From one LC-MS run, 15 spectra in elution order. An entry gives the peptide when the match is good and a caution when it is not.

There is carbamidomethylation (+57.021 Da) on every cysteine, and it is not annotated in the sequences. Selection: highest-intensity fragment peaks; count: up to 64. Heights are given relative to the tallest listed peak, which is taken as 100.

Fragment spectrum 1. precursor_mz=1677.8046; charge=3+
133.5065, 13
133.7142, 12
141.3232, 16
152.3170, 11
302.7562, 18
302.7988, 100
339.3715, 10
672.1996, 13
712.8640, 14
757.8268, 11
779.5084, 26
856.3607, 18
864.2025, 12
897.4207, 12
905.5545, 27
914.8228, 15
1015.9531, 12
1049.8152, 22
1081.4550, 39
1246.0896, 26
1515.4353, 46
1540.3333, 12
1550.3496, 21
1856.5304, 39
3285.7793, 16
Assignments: none made
Best match: no reliable match
Precursor neutral mass: 5030.392 Da

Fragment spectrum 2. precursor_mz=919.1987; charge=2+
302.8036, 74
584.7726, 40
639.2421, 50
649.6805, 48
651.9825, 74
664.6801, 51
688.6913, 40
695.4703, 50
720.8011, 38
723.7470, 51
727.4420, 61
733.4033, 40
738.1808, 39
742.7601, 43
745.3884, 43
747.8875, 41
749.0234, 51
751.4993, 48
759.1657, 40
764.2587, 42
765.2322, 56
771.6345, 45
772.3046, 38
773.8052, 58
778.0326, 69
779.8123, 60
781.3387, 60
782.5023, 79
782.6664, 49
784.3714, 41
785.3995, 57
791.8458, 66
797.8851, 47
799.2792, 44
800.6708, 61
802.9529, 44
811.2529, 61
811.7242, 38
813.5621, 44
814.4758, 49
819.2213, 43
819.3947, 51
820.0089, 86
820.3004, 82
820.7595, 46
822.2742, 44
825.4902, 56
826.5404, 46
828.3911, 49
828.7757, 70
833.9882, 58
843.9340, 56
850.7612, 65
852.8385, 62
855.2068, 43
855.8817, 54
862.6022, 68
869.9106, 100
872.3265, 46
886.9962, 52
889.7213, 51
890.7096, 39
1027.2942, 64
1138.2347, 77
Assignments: none made
Best match: unassigned
Precursor neutral mass: 1836.383 Da

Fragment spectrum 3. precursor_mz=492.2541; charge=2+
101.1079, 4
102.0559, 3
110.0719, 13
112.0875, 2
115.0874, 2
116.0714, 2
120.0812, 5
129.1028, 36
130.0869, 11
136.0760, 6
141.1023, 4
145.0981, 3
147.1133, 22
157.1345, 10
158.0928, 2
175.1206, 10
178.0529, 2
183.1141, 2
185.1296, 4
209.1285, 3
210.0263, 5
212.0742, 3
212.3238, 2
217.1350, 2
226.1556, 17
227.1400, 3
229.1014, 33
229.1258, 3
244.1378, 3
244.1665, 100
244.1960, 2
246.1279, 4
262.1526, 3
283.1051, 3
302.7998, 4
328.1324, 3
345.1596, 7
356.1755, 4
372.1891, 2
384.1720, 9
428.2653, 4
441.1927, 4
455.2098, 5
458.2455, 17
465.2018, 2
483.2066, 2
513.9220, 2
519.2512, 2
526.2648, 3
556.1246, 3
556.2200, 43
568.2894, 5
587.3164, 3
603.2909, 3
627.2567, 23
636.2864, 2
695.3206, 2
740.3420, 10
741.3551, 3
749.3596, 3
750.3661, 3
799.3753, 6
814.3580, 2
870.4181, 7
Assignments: none made
Best match: none found
Precursor neutral mass: 982.494 Da

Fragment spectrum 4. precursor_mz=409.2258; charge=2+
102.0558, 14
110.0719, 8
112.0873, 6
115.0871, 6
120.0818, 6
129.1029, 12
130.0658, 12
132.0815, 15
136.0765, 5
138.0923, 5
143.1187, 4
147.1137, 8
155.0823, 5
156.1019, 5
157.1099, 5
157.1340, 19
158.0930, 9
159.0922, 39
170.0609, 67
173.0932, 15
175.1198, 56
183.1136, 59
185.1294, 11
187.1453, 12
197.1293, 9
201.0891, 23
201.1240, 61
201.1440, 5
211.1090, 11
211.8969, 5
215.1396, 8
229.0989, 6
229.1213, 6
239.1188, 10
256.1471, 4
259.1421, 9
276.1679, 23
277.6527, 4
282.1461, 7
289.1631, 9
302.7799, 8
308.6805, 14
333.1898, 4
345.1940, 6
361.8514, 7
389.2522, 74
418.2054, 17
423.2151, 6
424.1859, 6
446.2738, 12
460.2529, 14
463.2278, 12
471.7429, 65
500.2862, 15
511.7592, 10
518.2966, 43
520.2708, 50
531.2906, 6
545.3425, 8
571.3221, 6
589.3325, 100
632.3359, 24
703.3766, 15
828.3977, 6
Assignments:
ion	m/z
y1	175.1198
y2	276.1679
y3	389.2522
y4	518.2966
y5	589.3325
b2	229.1213
y1-H2O	157.1099
y1-NH3	158.0930
y2-NH3	259.1421
y4-H2O	500.2862
y5-H2O	571.3221
b2-H2O	211.1090
b3-H2O	282.1461
a1	102.0558
a2	201.1240
imm R-NH3	112.0873
Best match: EVAELTR
Match confidence: probable
Modifications: none; Calculated monoisotopic mass: 816.4341 Da; Bonds covered: 5 of 6; Protein: Spectrin beta chain (Sptbn1, A6JQC5); Precursor neutral mass: 816.437 Da

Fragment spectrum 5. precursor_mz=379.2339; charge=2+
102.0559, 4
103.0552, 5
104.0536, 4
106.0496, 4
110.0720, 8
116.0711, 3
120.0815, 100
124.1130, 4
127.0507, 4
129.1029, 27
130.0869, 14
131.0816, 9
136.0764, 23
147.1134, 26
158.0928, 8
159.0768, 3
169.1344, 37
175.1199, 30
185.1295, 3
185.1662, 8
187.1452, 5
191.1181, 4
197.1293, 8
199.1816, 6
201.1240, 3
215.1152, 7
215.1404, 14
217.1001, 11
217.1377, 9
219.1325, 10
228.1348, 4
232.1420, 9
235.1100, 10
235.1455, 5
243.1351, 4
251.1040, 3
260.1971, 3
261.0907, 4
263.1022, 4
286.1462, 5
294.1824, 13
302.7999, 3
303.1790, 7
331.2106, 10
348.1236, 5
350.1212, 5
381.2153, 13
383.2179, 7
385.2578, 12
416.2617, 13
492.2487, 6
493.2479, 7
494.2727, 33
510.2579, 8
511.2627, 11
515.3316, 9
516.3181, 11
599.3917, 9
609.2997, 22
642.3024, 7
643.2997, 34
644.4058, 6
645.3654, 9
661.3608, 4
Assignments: none made
Best match: unassigned
Precursor neutral mass: 756.453 Da

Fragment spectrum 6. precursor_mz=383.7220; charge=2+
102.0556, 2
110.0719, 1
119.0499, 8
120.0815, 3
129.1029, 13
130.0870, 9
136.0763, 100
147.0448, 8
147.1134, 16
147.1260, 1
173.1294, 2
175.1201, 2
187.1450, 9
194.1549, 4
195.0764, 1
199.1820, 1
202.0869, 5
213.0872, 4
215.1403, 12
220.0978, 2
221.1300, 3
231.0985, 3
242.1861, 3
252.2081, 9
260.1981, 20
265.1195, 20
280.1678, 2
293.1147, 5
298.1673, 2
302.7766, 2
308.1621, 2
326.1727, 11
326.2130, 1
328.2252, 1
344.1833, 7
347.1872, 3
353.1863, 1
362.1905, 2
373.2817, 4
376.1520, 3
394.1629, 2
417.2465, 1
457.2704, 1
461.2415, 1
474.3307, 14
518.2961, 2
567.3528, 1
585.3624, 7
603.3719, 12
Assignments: none made
Best match: no peptide assigned
Precursor neutral mass: 765.429 Da

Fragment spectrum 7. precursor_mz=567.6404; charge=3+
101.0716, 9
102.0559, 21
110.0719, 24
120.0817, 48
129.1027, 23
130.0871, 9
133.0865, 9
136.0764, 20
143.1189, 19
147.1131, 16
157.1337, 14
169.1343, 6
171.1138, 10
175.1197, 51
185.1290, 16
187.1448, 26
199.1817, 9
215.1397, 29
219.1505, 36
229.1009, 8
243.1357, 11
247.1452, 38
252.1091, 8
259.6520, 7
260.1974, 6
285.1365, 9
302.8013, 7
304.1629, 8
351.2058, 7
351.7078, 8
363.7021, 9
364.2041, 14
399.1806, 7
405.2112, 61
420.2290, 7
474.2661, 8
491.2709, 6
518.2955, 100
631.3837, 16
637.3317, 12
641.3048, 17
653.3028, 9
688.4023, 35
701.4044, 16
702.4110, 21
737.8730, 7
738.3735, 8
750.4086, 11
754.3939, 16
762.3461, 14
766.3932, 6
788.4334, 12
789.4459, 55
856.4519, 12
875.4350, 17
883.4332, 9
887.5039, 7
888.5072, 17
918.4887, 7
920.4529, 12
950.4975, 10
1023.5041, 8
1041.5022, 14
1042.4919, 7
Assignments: none made
Best match: no confident match
Precursor neutral mass: 1699.899 Da

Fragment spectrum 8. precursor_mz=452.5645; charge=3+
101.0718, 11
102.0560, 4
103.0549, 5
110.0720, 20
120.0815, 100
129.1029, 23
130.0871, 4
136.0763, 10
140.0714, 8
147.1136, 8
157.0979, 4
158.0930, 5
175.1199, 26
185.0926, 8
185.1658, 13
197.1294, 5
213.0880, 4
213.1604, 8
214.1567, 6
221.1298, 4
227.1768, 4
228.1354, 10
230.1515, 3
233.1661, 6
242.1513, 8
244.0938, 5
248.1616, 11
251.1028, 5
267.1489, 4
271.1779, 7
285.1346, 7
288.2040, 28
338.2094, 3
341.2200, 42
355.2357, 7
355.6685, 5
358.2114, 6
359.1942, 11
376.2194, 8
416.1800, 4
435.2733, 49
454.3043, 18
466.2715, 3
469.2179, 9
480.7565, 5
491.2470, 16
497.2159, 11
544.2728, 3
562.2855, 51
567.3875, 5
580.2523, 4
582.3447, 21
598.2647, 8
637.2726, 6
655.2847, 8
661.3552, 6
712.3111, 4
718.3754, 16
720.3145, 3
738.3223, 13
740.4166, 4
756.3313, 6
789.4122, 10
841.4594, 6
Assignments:
ion	m/z
y1	175.1199
y2	288.2040
y3	435.2733
y4	582.3447
y6	740.4166
y7	841.4594
y1-NH3	158.0930
y2-NH3	271.1779
y8-H2O 2+	480.7565
b2-H2O	213.0880
b4-H2O	497.2159
b5-H2O	598.2647
b6-H2O	655.2847
b7-H2O	756.3313
a1	102.0560
internal-FH	285.1346
imm H	110.0720
imm F	120.0815
Best match: ETFHTGTFFLR
Match confidence: confident
Modifications: none; Calculated monoisotopic mass: 1354.6670 Da; Bonds covered: 6 of 10; Precursor neutral mass: 1354.672 Da
Likely co-fragmented peptide: IVQLLAGVADQTK (3+, m/z 452.60): y1 147.1136, b2 213.1604, y2 248.1616, b3 341.2200, y3 376.2194, b4 454.3043, y4 491.2470, y5 562.2855, b5 567.3875, y6 661.3552, y7 718.3754, y8 789.4122

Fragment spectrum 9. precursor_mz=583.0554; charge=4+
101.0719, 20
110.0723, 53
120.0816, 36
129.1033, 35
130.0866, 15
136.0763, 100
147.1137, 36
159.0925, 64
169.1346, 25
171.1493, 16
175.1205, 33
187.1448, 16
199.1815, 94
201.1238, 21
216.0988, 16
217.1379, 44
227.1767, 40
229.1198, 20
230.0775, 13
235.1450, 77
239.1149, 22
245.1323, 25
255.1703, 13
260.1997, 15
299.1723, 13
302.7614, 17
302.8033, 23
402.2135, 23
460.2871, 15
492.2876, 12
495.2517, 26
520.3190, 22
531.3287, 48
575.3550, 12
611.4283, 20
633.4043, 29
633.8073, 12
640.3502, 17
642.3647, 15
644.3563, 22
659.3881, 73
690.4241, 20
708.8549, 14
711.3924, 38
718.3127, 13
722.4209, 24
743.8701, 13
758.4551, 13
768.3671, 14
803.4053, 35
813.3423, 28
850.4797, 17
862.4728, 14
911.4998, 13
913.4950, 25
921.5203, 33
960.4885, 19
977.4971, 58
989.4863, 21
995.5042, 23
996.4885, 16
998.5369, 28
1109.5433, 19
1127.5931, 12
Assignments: none made
Best match: no confident match
Precursor neutral mass: 2328.192 Da

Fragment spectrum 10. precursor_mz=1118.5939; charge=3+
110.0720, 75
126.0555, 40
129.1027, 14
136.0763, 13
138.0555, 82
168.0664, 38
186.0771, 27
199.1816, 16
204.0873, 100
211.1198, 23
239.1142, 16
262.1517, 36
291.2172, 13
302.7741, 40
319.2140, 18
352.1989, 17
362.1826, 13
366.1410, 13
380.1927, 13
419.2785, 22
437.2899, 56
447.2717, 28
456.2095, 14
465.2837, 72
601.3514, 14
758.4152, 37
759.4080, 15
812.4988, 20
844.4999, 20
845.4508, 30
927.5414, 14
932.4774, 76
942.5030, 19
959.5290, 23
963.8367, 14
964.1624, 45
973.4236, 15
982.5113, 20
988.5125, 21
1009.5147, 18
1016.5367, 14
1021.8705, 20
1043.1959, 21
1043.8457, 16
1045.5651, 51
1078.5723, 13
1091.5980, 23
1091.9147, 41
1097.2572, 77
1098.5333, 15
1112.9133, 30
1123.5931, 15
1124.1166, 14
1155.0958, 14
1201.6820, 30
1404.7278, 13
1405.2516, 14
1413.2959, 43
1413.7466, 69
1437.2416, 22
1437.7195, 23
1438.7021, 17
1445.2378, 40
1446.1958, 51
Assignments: none made
Best match: unknown
Precursor neutral mass: 3352.760 Da

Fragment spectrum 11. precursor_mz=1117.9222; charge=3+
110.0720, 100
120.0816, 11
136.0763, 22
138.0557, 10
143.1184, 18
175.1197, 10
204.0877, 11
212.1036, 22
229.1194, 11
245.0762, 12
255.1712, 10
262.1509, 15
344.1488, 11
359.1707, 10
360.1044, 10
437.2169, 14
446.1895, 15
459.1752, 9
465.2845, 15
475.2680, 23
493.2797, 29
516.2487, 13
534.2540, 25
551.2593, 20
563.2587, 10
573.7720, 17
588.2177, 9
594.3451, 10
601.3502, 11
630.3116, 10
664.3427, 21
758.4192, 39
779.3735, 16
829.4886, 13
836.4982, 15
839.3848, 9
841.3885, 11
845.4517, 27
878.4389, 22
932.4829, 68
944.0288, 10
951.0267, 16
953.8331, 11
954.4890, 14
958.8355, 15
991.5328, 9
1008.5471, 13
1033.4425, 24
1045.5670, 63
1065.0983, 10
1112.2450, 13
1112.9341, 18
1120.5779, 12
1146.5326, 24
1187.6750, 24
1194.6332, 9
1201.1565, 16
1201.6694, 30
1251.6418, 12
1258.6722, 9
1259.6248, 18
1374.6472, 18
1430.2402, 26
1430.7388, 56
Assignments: none made
Best match: none found
Precursor neutral mass: 3350.745 Da

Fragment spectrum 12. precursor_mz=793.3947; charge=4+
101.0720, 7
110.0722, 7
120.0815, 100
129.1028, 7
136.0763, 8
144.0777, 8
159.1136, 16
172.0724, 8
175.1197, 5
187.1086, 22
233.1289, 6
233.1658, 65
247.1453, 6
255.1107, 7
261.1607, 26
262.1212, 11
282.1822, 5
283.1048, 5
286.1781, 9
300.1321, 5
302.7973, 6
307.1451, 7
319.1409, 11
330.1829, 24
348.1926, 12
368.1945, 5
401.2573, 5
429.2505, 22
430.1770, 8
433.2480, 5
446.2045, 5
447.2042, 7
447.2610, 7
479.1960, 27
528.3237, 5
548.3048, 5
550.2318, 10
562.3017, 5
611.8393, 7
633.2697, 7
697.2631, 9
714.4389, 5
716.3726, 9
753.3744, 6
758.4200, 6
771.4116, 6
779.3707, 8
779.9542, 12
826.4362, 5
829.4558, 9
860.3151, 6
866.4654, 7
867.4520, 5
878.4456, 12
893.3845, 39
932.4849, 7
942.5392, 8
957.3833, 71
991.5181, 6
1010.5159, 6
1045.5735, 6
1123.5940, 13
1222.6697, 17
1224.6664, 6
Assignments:
ion	m/z
y2	307.1451
y4	550.2318
y5	697.2631
y7	957.3833
y7 2+	479.1960
b2	261.1607
b3	348.1926
b4	447.2610
b9	991.5181
y1-H2O	129.1028
y5-CH4SO	633.2697
y7-CH4SO	893.3845
b3-H2O	330.1829
b4-H2O	429.2505
b5-H2O	528.3237
b8-H2O	826.4362
a2	233.1658
internal-NG-CO	144.0777
internal-SV-CO	159.1136
internal-NG	172.0724
internal-SV	187.1086
internal-VF	247.1453
internal-NF	262.1212
internal-SVV	286.1781
internal-NGQ	300.1321
internal-FNG	319.1409
internal-PSNF	446.2045
imm Q	101.0720
imm H	110.0722
imm F	120.0815
imm Y	136.0763
Best match: FISVVPSNFIGHLSGLVFNGQPYM(ox)DQCK
Match confidence: probable
Modifications: oxidation on M24; Calculated monoisotopic mass: 3169.5365 Da; Bonds covered: 8 of 27; Precursor neutral mass: 3169.550 Da

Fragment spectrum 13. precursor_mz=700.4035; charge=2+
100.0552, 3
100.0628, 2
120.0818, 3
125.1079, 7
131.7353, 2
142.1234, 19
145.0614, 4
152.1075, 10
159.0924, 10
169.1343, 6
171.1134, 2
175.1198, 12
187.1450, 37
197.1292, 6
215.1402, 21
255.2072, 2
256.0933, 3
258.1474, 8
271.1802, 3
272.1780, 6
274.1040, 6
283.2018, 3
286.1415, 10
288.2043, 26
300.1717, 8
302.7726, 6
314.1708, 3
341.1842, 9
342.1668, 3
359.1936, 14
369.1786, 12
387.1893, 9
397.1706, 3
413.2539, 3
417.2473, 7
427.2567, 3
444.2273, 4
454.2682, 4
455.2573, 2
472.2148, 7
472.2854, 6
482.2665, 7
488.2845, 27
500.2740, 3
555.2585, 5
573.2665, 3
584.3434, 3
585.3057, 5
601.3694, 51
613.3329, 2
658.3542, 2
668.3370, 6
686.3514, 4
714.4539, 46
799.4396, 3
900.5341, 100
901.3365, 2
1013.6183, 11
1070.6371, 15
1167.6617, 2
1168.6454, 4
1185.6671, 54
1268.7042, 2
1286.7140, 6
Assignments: none made
Best match: no peptide assigned
Precursor neutral mass: 1398.792 Da

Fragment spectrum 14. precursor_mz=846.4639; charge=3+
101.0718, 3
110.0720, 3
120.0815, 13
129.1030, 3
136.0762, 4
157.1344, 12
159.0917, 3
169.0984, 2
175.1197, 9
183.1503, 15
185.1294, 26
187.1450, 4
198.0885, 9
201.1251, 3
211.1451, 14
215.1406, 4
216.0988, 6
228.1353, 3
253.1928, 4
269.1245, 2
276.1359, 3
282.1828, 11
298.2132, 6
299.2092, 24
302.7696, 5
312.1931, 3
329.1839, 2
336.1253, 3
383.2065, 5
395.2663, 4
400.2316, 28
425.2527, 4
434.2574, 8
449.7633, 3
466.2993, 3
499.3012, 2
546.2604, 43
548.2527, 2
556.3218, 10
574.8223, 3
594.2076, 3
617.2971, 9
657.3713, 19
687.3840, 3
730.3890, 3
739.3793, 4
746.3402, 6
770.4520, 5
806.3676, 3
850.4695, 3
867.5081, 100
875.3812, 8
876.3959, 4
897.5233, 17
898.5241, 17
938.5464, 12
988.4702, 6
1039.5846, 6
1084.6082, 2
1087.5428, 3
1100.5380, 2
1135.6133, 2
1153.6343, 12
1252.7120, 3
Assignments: none made
Best match: no confident match
Precursor neutral mass: 2536.370 Da

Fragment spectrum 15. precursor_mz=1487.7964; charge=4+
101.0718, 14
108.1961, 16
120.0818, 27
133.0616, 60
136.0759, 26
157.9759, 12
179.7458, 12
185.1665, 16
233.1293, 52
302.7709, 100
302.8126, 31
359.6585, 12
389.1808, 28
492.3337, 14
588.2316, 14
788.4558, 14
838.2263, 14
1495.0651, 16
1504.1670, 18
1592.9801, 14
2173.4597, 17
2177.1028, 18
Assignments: none made
Best match: unknown
Precursor neutral mass: 5947.156 Da

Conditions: The study's record names Mus musculus and Rattus norvegicus. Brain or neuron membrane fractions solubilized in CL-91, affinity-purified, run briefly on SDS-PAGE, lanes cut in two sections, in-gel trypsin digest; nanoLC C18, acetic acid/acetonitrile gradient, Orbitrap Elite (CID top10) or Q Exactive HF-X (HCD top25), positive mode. Enzyme used for proteolysis: trypsin. Acquired with HCD fragmentation.